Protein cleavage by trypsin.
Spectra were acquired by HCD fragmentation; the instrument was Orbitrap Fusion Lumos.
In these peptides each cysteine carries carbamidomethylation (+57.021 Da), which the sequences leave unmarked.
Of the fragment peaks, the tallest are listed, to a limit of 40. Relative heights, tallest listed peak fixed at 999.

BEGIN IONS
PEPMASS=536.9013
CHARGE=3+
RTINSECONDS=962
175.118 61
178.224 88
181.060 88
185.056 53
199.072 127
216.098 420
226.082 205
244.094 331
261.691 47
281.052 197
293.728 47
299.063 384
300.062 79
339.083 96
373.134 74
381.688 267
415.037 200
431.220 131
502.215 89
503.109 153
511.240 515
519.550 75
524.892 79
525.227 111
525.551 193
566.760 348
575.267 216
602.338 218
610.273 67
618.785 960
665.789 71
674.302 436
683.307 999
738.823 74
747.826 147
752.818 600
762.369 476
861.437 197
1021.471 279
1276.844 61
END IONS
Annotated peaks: 175.118 = y1 +R, 602.338 = y5, 762.369 = y6 +C, 381.688 = y6^2, 861.437 = y7 +V, 431.220 = y7^2, 1021.471 = y8 +C, 511.240 = y8^2, 575.267 = y9^2 +Q, 618.785 = y10^2 +S, 683.307 = y11^2 +E, 747.826 = y12^2 +E, 244.094 = b2 +NE, 373.134 = b3 +E, 610.273 = y10-NH3^2, 674.302 = y11-H2O^2, 738.823 = y12-H2O^2, 226.082 = b2-H2O, 216.098 = a2
Suggested sequence: NEESQCVCGNKQR
Confidence: confident, 99%
Calculated mass: 1607.6780 Da
Explained intensity: 66%
Precursor neutral mass: 1607.682 Da
Stretches of unproven order: G9-Q12